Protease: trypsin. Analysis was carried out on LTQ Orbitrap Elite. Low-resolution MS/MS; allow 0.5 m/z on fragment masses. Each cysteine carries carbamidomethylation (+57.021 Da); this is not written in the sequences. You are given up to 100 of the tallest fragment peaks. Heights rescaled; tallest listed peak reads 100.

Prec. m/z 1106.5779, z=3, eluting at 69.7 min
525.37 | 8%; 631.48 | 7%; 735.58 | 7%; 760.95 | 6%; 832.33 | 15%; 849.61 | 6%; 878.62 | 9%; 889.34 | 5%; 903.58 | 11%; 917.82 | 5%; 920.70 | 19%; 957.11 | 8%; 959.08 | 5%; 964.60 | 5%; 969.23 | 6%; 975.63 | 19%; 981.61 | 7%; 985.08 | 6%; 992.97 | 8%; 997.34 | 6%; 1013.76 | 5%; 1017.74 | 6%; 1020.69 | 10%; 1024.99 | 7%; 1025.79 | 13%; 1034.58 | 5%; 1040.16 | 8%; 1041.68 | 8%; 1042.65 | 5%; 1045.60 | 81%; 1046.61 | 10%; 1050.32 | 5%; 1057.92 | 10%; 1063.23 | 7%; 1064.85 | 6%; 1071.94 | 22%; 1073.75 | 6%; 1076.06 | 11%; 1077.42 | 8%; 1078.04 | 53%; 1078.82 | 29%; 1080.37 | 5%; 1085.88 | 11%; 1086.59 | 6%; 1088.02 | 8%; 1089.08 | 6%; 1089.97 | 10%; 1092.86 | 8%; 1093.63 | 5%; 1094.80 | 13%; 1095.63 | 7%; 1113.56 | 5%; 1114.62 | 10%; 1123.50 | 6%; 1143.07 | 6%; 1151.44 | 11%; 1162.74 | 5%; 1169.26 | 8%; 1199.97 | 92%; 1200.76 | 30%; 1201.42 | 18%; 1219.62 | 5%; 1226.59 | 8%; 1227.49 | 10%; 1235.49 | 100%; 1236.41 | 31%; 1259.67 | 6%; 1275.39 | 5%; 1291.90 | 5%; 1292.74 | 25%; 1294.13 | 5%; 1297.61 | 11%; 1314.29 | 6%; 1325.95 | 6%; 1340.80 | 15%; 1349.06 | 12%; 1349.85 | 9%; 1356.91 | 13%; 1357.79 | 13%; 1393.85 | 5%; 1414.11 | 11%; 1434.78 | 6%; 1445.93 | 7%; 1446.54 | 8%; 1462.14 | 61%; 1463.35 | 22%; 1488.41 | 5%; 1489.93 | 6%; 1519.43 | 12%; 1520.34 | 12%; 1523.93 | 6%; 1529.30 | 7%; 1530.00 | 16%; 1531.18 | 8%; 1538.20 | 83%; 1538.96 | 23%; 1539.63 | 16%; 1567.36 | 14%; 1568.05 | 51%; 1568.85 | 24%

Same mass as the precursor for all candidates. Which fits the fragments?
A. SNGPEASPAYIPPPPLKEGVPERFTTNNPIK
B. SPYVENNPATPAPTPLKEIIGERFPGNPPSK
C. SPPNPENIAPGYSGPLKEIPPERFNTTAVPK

SPPNPENIAPGYSGPLKEIPPERFNTTAVPK, choice C. b and y ions that find a matching peak: 4 for A, 7 for B and 21 for C.

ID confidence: 99%
Peak labels:
y10: 1162.74
y11: 1259.67
y12: 1356.91
y16²⁺: 920.70
y21²⁺: 1151.44
y22²⁺: 1199.97
y23²⁺: 1235.49
y24²⁺: 1291.90
y25²⁺: 1349.06
y27²⁺: 1462.14
y29²⁺: 1567.36
y29³⁺: 1045.60
b19²⁺: 981.61
b28²⁺: 1488.41
b29²⁺: 1538.20
b29³⁺: 1025.79
b8-NH3: 832.33
b12-H2O: 1219.62
y12+i: 1357.79